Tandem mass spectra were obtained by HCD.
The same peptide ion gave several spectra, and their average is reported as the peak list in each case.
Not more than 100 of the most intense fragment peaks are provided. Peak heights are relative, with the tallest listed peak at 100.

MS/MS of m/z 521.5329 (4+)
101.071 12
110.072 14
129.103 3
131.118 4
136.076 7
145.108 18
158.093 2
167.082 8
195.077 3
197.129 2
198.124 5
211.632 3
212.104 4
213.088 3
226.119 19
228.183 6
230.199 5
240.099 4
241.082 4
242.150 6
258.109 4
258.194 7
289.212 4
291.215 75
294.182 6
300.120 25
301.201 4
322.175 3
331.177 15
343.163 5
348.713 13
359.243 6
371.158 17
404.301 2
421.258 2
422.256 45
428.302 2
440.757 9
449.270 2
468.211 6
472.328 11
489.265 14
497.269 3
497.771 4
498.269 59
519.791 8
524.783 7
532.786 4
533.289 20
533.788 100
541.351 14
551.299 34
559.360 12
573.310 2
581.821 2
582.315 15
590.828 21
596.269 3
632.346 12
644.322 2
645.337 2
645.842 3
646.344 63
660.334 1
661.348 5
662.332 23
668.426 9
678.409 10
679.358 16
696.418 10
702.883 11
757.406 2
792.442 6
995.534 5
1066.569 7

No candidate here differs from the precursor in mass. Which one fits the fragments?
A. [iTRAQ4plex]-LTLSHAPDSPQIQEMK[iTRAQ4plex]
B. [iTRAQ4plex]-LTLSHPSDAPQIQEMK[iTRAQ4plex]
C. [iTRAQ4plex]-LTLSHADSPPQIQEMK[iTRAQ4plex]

B, which is [iTRAQ4plex]-LTLSHPSDAPQIQEMK[iTRAQ4plex]. Count of matched b and y ions: 17 for A, 20 for B and 17 for C.

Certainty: 99%
Fragment ions:
  291.215 y1
  422.256 y2
  211.632 y2^2
  551.299 y3
  679.358 y4
  792.442 y5
  258.194 b1
  359.243 b2
  472.328 b3
  559.360 b4
  696.418 b5
  348.713 b5^2
  440.757 b7^2
  995.534 b8
  498.269 b8^2
  1066.569 b9
  533.788 b9^2
  582.315 b10^2
  646.344 b11^2
  702.883 b12^2
  533.289 y3-H2O
  661.348 y4-H2O
  662.332 y4-NH3
  331.177 y4-H2O^2
  541.351 b4-H2O
  678.409 b5-H2O
  489.265 b8-H2O^2
  524.783 b9-H2O^2
  573.310 b10-H2O^2
  230.199 a1
  668.426 a5
  198.124 internal-PQ-CO
  226.119 internal-PQ
  240.099 internal-QE-H2O
  242.150 internal-QI
  258.109 internal-QE
  300.120 internal-PSD
  371.158 internal-PSDA
  468.211 internal-PSDAP
  596.269 internal-PSDAPQ
  101.071 immonium Q
  110.072 immonium H
  145.108 whole tag